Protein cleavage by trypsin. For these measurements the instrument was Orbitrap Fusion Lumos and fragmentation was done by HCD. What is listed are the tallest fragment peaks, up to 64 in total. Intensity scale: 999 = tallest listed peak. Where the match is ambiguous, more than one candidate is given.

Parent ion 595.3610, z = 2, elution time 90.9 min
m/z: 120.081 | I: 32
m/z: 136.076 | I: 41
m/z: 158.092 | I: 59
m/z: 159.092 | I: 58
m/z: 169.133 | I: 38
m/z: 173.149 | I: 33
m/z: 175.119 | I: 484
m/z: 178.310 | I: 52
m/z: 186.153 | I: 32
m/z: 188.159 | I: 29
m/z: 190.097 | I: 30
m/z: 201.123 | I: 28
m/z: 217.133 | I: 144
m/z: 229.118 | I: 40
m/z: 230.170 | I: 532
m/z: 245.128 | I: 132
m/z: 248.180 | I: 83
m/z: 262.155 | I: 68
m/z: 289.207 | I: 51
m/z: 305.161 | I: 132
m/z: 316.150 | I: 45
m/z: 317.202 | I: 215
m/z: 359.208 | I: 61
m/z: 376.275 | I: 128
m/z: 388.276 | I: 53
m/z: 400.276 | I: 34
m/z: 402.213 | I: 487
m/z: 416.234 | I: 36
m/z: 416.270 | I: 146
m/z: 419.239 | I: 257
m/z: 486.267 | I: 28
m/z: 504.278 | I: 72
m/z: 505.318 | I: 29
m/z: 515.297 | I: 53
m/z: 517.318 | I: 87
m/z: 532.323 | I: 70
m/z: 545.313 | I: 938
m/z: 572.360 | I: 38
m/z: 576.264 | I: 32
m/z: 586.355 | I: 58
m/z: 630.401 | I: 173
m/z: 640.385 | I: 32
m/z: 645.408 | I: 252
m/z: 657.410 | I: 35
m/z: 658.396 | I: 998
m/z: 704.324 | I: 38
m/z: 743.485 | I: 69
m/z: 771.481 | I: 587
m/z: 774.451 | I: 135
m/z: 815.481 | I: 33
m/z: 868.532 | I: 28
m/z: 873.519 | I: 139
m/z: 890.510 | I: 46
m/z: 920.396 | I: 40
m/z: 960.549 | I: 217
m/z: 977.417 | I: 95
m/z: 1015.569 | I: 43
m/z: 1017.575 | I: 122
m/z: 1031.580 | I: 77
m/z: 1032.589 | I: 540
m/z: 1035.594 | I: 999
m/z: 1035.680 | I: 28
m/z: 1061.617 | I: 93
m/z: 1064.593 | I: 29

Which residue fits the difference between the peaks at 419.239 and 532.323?
A gap of 113.084 fits leucine or isoleucine (L/I), residue mass 113.084.

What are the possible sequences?
[+229.1629]-SVEIIPFR
Probability: 99%

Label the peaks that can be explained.
175.119 [y1+], 419.239 [y3+], 532.323 [y4+], 645.408 [y5+], 774.451 [y6+], 873.519 [y7+], 317.202 [b1+], 416.270 [b2+], 545.313 [b3+], 658.396 [b4+], 771.481 [b5+], 868.532 [b6+], 158.092 [y1-NH3+], 305.161 [y2-NH3+], 402.213 [y3-NH3+], 515.297 [y4-NH3+], 640.385 [b4-H2O+], 289.207 [a1+], 388.276 [a2+], 517.318 [a3+], 630.401 [a4+], 743.485 [a5+], 586.355 [precursor-H2O++], 201.123 [VE-CO internal], 217.133 [PF-CO internal], 229.118 [VE internal], 245.128 [PF internal], 120.081 [Imm-F], 230.170 [intact tag]

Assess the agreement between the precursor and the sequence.
theoretical_mz=595.3608; error=+0.4 ppm.

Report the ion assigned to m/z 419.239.
That's y3+ at m/z 419.239, in other words the last 3 residues (PFR), charge 1+.

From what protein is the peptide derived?
Bifunctional 3'-phosphoadenosine 5'-phosphosulfate synthase 2 (Papss2, O88428), residues 550 to 557 (shared; other genes: 1).

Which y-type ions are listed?
y1, y3, y4, y5, y6 and y7.